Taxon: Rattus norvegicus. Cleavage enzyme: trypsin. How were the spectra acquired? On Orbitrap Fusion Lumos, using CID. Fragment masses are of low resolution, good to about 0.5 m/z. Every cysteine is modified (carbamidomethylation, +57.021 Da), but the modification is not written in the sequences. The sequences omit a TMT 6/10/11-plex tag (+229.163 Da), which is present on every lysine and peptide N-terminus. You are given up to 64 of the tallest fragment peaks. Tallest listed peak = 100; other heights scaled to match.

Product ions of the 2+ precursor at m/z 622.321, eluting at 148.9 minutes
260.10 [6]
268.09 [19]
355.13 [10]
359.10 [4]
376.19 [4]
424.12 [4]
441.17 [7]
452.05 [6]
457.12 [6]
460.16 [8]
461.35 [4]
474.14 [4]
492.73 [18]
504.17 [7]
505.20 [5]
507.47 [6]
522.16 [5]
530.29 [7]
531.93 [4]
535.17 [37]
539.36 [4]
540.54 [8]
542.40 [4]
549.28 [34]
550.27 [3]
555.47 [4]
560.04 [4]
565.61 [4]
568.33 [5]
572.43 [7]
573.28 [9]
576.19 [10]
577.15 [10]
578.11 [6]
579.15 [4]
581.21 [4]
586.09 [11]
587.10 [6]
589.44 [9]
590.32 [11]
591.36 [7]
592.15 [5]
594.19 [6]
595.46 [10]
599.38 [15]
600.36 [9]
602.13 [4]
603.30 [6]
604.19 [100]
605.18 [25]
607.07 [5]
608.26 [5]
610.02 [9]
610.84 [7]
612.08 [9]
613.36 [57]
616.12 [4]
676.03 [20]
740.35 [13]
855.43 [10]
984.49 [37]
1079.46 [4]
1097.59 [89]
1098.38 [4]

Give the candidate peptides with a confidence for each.
ENGPLDELQ
Reliability: 98%
Alternative assignments: none in contention

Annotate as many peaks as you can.
1097.59: b8, 613.36: p-H2O^2+, 984.49: b7, 599.38: y5-H2O or a4, 740.35: b5, 855.43: b6, 504.17: y4, 530.29: b3, 260.10: y2, 1079.46: b8-H2O, 359.10: b1

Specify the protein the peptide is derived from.
Mitoguardin 2 (Miga2, A6JTY1), residues 585 to 593.

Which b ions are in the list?
b1, b3, b5, b6, b7 and b8.

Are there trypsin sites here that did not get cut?
No.

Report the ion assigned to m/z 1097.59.
The annotation at m/z 1097.59 is b8, which stands for the first 8 residues (ENGPLDEL), charge 1+.